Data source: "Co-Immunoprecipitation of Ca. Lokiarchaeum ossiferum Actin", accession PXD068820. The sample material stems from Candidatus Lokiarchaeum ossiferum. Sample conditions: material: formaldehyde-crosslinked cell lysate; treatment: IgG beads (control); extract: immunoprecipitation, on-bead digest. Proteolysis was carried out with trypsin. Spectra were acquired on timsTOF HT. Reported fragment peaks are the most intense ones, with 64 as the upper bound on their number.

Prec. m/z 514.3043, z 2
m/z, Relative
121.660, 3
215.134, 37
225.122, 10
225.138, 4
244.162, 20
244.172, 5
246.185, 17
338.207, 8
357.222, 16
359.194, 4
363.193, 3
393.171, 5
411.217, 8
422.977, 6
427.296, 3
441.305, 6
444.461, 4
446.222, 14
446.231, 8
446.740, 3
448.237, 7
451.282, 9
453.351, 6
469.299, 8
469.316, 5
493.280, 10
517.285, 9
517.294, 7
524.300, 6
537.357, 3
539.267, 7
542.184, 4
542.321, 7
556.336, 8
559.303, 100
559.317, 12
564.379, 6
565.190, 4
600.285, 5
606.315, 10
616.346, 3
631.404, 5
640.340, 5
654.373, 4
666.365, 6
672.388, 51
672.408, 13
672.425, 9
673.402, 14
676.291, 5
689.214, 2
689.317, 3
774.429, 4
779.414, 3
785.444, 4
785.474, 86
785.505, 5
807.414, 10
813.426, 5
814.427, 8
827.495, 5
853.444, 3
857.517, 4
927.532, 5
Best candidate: EILIISDPK
Confidence: 99%
Formula: C47H82N10O15 | Precursor mass error: -2.0 ppm | Explained intensity: 54% | Backbone bonds with an ion: 6 of 8 | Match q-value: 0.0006 | Organism: Candidatus Lokiarchaeum
Identified fragments:
| m/z | ion |
|---|---|
| 244.162 | y2 |
| 359.194 | y3 |
| 446.222 | y4 |
| 559.303 | y5 |
| 672.388 | y6 |
| 785.474 | y7 |
| 469.299 | b4 |
| 654.373 | y6-H2O |
| 225.122 | b2-H2O |
| 338.207 | b3-H2O |
| 451.282 | b4-H2O |
| 564.379 | b5-H2O |
| 215.134 | a2 |
| 441.305 | a4 |